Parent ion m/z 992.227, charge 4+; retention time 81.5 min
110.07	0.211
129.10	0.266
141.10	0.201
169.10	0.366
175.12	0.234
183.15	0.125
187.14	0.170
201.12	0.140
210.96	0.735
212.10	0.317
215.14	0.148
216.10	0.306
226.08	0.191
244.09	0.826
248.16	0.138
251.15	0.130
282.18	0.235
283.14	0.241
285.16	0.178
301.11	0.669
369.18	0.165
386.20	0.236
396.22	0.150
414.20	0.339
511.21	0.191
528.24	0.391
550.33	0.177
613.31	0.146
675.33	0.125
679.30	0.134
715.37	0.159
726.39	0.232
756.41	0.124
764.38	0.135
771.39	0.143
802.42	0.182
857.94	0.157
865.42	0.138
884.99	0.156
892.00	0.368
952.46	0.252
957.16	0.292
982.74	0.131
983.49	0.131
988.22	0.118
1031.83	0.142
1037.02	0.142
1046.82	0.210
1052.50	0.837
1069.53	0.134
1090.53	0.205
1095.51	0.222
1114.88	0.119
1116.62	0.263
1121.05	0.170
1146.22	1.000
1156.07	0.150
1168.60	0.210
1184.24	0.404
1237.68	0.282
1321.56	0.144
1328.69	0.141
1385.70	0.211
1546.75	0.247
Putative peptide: NEGLNPALPSSGSTEEKNESSPIYLASM(ox)LEHDYLVR with an M+2 precursor [medium, 80%] / NEGLNPALPSSGSTEEKN(deam)ESSPIYLASM(ox)LEHDYLVR with an M+1 precursor [very low, 10%]
Protein match: Uncharacterized lipoprotein YerH (yerH, O34629)
Protein's organism: Bacillus subtilis
Observed mass: 3964.879 Da (M+2 peak)
Explained peaks, assuming the first:
y(1): 175.12
y(4): 550.33
y(6): 802.42
y(11)(2+): 675.33
y(28)(3+): 1052.50
y(31)(3+): 1146.22
y(32)(3+): 1184.24
b(2): 244.09
b(3): 301.11
b(4): 414.20
b(5): 528.24
b(2)-H2O: 226.08
b(5)-NH3: 511.21
b(7)-NH3: 679.30
a(2): 216.10
a(4): 386.20
internal-PAL: 282.18
internal-NPA: 283.14
internal-GLN: 285.16
internal-LNPA: 396.22
immonium H: 110.07

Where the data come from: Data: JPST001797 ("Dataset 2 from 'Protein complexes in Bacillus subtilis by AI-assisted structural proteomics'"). Species sampled: Bacillus subtilis subsp. subtilis str. 168. Sample details: strain: 168; material: cell debris (insoluble fraction); treatment: in-cell crosslinking with DSSO; fraction: SCX 7. Proteins were cut into peptides with trypsin. Analysis was carried out on Q Exactive HF.